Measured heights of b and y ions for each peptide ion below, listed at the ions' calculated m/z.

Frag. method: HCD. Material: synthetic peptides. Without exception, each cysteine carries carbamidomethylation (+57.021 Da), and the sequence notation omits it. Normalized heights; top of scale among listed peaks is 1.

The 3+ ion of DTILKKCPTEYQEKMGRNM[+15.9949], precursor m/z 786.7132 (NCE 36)
    {1499.662, 0.04} "y12"
    {1301.561, 0.06} "y10"
    {1172.519, 0.12} "y9"
    {1009.455, 0.23} "y8"
    {958.445, 0.21} "y15++"
    {894.397, 0.25} "y14++"
    {881.397, 0.40} "y7"
    {859.471, 0.12} "b7"
    {830.350, 0.29} "y13++"
    {752.354, 0.42} "y6"
    {750.334, 0.40} "y12++"
    {739.371, 0.06} "b12++"
    {699.440, 0.08} "b6"
    {675.342, 0.08} "b11++"
    {651.284, 0.06} "y10++"
    {624.259, 0.69} "y5"
    {593.810, 0.08} "b10++"
    {586.763, 0.12} "y9++"
    {529.289, 0.04} "b9++"
    {493.219, 0.52} "y4"
    {443.250, 0.19} "b4"
    {376.681, 0.12} "y6++"
    {330.166, 0.83} "b3"
    {280.096, 0.06} "y2"
    {247.113, 0.10} "y4++"
    {217.082, 1.00} "b2"
    {166.053, 0.19} "y1"

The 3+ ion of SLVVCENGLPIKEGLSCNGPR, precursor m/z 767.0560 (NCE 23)
    {1327.679, 0.06} "y12"
    {1117.542, 0.01} "y10"
    {1050.022, 0.42} "y19++"
    {1000.488, 1.00} "y18++"
    {989.447, 0.05} "y9"
    {972.482, 0.05} "b9"
    {950.954, 0.89} "y17++"
    {870.939, 0.24} "y16++"
    {860.404, 0.07} "y8"
    {859.398, 0.01} "b8"
    {806.417, 0.16} "y15++"
    {803.383, 0.02} "y7"
    {749.396, 0.12} "y14++"
    {748.893, 0.02} "b14++"
    {720.885, 0.04} "y13++"
    {690.299, 0.10} "y6"
    {688.333, 0.01} "b6"
    {664.343, 0.34} "y12++"
    {603.267, 0.02} "y5"
    {559.291, 0.10} "b5"
    {399.260, 0.10} "b4"
    {300.192, 0.43} "b3"
    {201.123, 0.46} "b2"

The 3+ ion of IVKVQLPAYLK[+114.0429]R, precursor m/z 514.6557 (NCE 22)
    {1012.619, 0.03} "b9"
    {861.494, 0.39} "y6"
    {849.556, 0.11} "b8"
    {764.441, 0.19} "y5"
    {714.938, 0.19} "y11++"
    {693.404, 0.33} "y4"
    {684.424, 0.02} "b11++"
    {681.466, 0.42} "b6"
    {665.404, 0.54} "y10++"
    {601.356, 0.02} "y9++"
    {568.382, 0.14} "b5"
    {563.355, 0.02} "b10++"
    {530.341, 0.24} "y3"
    {506.813, 0.09} "b9++"
    {487.793, 0.07} "y7++"
    {440.323, 0.02} "b4"
    {431.251, 1.00} "y6++"
    {425.281, 0.14} "b8++"
    {417.257, 0.16} "y2"
    {389.763, 0.13} "b7++"
    {347.206, 0.13} "y4++"
    {341.237, 0.19} "b6++"
    {284.694, 0.02} "b5++"
    {265.674, 0.04} "y3++"
    {213.160, 0.11} "b2"
    {175.119, 0.03} "y1"

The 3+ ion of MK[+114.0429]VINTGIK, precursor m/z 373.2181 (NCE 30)
    {744.461, 0.18} "y7"
    {645.393, 0.29} "y6"
    {586.338, 0.07} "b4"
    {532.309, 0.54} "y5"
    {473.254, 0.48} "b3"
    {418.266, 0.37} "y4"
    {374.186, 0.29} "b2"
    {317.218, 0.36} "y3"
    {260.197, 1.00} "y2"
    {237.131, 0.03} "b3++"
    {209.637, 0.03} "y4++"
    {147.113, 0.96} "y1"

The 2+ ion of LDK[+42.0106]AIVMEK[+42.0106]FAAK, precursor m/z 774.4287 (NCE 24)
    {1434.766, 0.01} "y12"
    {1401.745, 0.02} "b12"
    {1330.708, 0.03} "b11"
    {1319.739, 0.03} "y11"
    {1259.670, 0.03} "b10"
    {1149.634, 0.40} "y10"
    {1112.602, 0.03} "b9"
    {1078.597, 0.58} "y9"
    {965.512, 1.00} "y8"
    {942.496, 0.03} "b8"
    {866.444, 0.58} "y7"
    {813.454, 0.05} "b7"
    {735.404, 0.20} "y6"
    {717.887, 0.04} "y12++"
    {682.413, 0.16} "b6"
    {660.373, 0.24} "y11++"
    {606.361, 0.10} "y5"
    {583.345, 0.35} "b5"
    {470.261, 0.54} "b4"
    {436.255, 0.09} "y4"
    {399.224, 0.43} "b3"
    {289.187, 0.07} "y3"
    {229.118, 0.02} "b2"
    {218.150, 0.09} "y2"
    {147.113, 0.05} "y1"

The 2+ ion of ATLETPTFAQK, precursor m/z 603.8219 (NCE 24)
    {1060.531, 0.01} "b10"
    {1034.552, 0.28} "y9"
    {921.468, 0.59} "y8"
    {792.425, 0.83} "y7"
    {691.377, 1.00} "y6"
    {594.325, 0.03} "y5"
    {568.303, 0.05} "y10++"
    {517.779, 0.21} "y9++"
    {516.266, 0.14} "b5"
    {493.277, 0.04} "y4"
    {415.219, 0.19} "b4"
    {396.716, 0.08} "y7++"
    {346.208, 0.07} "y3"
    {346.192, 0.02} "y6++"
    {286.176, 0.06} "b3"
    {275.171, 0.06} "y2"
    {173.092, 0.27} "b2"
    {147.113, 0.07} "y1"

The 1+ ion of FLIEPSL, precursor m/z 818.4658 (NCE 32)
    {503.286, 0.09} "b4"
    {445.229, 0.06} "y4"
    {374.244, 0.17} "b3"
    {316.187, 1.00} "y3"
    {261.160, 0.73} "b2"
    {219.134, 0.32} "y2"
    {132.102, 0.02} "y1"

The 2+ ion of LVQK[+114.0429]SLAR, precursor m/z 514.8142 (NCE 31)
    {915.537, 0.12} "y7"
    {816.469, 1.00} "y6"
    {688.410, 0.42} "y5"
    {583.356, 0.02} "b4"
    {458.272, 0.17} "y7++"
    {446.272, 0.31} "y4"
    {408.738, 0.15} "y6++"
    {359.240, 0.06} "y3"
    {344.709, 0.01} "y5++"
    {341.218, 0.05} "b3"
    {246.156, 0.09} "y2"
    {213.160, 0.18} "b2"
    {175.119, 0.08} "y1"

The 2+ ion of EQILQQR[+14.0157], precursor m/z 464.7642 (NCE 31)
    {671.420, 0.72} "y5"
    {558.336, 1.00} "y4"
    {445.252, 0.68} "y3"
    {371.193, 0.04} "b3"
    {317.193, 0.27} "y2"
    {279.672, 0.04} "y4++"
    {258.108, 0.28} "b2"
    {189.135, 0.15} "y1"

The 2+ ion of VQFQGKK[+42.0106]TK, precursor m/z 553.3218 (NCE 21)
    {959.531, 0.05} "b8"
    {878.509, 1.00} "y7"
    {731.441, 0.20} "y6"
    {603.382, 0.24} "y5"
    {503.788, 0.39} "y8++"
    {503.261, 0.11} "b4"
    {439.758, 0.43} "y7++"
    {418.266, 0.09} "y3"
    {375.203, 0.12} "b3"
    {248.160, 0.03} "y2"
    {228.134, 0.73} "b2"
    {147.113, 0.10} "y1"